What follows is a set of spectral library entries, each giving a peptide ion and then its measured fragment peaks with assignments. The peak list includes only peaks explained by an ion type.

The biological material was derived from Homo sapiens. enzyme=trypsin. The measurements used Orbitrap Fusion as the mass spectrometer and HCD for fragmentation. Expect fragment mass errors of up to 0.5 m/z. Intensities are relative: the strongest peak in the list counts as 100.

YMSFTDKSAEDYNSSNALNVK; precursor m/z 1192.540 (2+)
129.1	61	y1-H2O
147.1	61	y1
228.2	31	y2-H2O
246.2	36	y2
267.1	80	a2
295.1	44	b2
343.2	30	y3-NH3
360.1	100	y3
361.3	22	y3 13C
364.2	26	b3-H2O
382.2	51	b3
473.3	65	y4
474.3	23	y4 13C
511.2	15	b4-H2O
544.4	28	y5
630.2	16	b5
745.3	53	y7 or b6
820.5	25	y15^2 or b14^2
832.5	31	y8
833.3	18	y8 13C
873.3	29	b7
929.4	39	y9-NH3
946.5	41	y9
956.6	50	b17^2
960.5	39	b8
961.5	20	b8 13C
1002.2	20	y18^2
1013.4	23	b9-H2O
1031.5	21	b9
1045.7	66	y19^2
1109.5	68	y10
1110.5	34	y10 13C
1183.8	43	precursor-H2O^2
1224.6	37	y11
1225.7	18	y11 13C
1275.5	32	b11
1276.6	25	b11 13C
1353.6	34	y12
1354.7	22	y12 13C
1424.6	37	y13
1425.6	29	y13 13C
1438.5	16	b12
1511.7	57	y14
1512.7	36	y14 13C
P(correct): 99%

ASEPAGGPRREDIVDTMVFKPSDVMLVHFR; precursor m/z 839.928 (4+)
159.0	19	b2
175.2	17	y1
459.2	13	y3
551.4	12	b16^3
558.4	17	y4
601.0	71	y10^2
612.4	32	b12^2
665.0	19	y11^2
671.4	21	y5
674.3	17	y17^3
752.3	30	b21^3
776.1	46	b15^2
802.4	35	y6
835.5	42	precursor-H2O^4
901.5	26	y7
941.7	86	b18^2
1015.2	100	b19^2
1079.2	84	b20^2
1200.5	71	y10
1201.6	58	y10 13C
P(correct): 99%

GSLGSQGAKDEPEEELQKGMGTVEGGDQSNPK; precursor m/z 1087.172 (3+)
147.1	25	y1
227.2	16	y2-NH3
240.1	41	b3-H2O
244.2	48	y2
297.1	15	b4-H2O
341.1	17	y3-NH3
358.2	17	y3
445.3	22	y4
573.4	20	y5
587.4	19	b7
658.3	16	b8
688.4	15	y6
752.8	15	y15^2
802.4	39	y8
901.3	33	b10
931.4	34	y9
970.8	23	b19^2
1030.5	50	y10 or b11
1056.1	100	b21-H2O^2
1115.7	33	y21^2 or b22^2
1131.6	29	y11
1188.6	51	y12
1376.6	47	y14
1377.7	51	y14 13C
1627.8	19	b16
P(correct): 99%